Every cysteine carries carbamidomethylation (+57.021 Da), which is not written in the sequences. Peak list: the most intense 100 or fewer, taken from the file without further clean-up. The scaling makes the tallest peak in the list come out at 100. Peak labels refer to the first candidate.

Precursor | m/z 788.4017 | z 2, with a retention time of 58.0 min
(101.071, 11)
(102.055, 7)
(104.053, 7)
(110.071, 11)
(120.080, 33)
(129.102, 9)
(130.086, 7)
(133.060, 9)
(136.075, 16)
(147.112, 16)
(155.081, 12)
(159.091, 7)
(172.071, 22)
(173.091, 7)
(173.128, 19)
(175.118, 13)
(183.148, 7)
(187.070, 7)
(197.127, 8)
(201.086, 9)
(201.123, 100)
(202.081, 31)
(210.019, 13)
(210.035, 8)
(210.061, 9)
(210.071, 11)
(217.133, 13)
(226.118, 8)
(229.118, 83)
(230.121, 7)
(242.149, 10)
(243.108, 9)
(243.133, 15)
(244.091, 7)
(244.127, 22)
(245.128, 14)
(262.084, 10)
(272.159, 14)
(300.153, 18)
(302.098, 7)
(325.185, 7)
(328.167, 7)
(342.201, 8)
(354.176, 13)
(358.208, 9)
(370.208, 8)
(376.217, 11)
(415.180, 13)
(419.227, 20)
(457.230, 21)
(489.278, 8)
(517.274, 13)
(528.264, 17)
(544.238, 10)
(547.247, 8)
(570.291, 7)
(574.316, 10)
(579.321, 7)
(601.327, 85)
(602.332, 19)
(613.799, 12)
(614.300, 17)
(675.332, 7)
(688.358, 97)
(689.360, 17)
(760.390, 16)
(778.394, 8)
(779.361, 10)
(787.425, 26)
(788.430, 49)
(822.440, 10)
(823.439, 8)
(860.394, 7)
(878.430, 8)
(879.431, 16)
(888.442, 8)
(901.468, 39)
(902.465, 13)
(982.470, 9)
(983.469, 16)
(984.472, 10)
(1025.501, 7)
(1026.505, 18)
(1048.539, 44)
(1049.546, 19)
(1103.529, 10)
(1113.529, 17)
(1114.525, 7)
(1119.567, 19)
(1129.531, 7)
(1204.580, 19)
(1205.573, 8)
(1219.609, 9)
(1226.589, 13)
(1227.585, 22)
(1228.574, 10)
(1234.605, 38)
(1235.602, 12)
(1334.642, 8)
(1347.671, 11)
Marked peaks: 147.112 (y1), 376.217 (y3), 601.327 (y5), 688.358 (y6), 901.468 (y8), 1048.539 (y9), 1119.567 (y10), 1234.605 (y11), 1347.671 (y12), 229.118 (b2), 342.201 (b3), 457.230 (b4), 528.264 (b5), 675.332 (b6), 888.442 (b8), 129.102 (y1-H2O), 130.086 (y1-NH3), 358.208 (y3-H2O), 201.123 (a2), 187.070 (int. DA), 226.118 (int. PQ), 300.153 (int. IDA), 354.176 (int. PQQ), 101.071 (Imm-Q), 120.080 (Imm-F), 230.121 (b2 13C), 602.332 (y5 13C), 689.360 (y6 13C), 902.465 (y8 13C), 1049.546 (y9 13C), 1235.602 (y11 13C)
Assignment: DIIDAFNVSPQQTK
Conf.: 99%
Modifications: none | Chemical formula: C69H110N18O24 | Mass error: -3.3 ppm | Explained intensity: 49% | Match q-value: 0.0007 | Precursor neutral mass: 1574.789 Da | Order not shown by the fragments: D1-I2, N7-V8, P10-Q11, Q12-T13

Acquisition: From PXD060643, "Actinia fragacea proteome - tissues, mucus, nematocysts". Material from Actinia fragacea was analysed. Sample details: extract: SDT buffer protein extract, trypsin digest. Protease used: trypsin. Mass spectrometer Q Exactive HF, fragmentation HCD.